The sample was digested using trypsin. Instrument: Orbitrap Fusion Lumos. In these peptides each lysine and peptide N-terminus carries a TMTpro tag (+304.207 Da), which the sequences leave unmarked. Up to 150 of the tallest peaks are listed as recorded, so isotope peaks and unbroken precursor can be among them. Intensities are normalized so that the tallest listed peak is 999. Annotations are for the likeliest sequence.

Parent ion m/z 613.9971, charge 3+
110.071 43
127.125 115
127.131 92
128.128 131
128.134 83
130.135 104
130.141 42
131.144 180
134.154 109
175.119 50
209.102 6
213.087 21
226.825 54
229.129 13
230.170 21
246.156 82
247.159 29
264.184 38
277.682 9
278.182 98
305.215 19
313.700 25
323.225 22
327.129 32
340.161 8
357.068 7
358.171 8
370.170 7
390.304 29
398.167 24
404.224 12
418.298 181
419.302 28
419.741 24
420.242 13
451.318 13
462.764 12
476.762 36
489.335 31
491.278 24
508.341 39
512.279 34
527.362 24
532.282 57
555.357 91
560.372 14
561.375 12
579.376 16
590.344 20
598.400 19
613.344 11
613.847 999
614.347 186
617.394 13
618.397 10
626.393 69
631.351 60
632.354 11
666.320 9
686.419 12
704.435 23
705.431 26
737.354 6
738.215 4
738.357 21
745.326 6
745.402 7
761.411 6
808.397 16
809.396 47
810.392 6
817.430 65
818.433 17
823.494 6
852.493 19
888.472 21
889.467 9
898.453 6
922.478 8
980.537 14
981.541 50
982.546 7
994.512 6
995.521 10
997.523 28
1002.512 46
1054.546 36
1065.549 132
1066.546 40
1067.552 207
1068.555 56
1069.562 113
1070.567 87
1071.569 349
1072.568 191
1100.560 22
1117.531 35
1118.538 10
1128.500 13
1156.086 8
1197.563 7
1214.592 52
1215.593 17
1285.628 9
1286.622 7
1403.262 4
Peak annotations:
mz,ion
175.119,y1
404.224,y3
532.282,y4
631.351,y5
817.430,y6
888.472,y7
1002.512,y8
1117.531,y9
1214.592,y10
1285.628,y11
418.298,b1
555.357,b2
278.182,b2^2+
626.393,b3
313.700,b3^2+
419.741,b5^2+
476.762,b6^2+
512.279,b7^2+
1197.563,y10-17
705.431,b4-18
390.304,a1
527.362,a2
598.400,a3
327.129,internal PDN
340.161,internal QQT-18
358.171,internal QQT
398.167,internal APDN
110.071,Imm-H
305.215,tag ion
127.125,tag reporter
127.131,tag reporter
128.128,tag reporter
128.134,tag reporter
130.135,tag reporter
130.141,tag reporter
131.144,tag reporter
134.154,tag reporter
419.302,b1 13C
420.242,b5^2+ 13C
632.354,y5 13C
818.433,y6 13C
1118.538,y9 13C
1215.593,y10 13C
1286.622,y11 13C
Proposed peptide: LHAPDNAWVQQTR
Certainty: 0.99
Elemental formula: C75[13C]7H127N23[15N]2O23
Mass error: -0.9 ppm
Cleavages seen: 11 of 12
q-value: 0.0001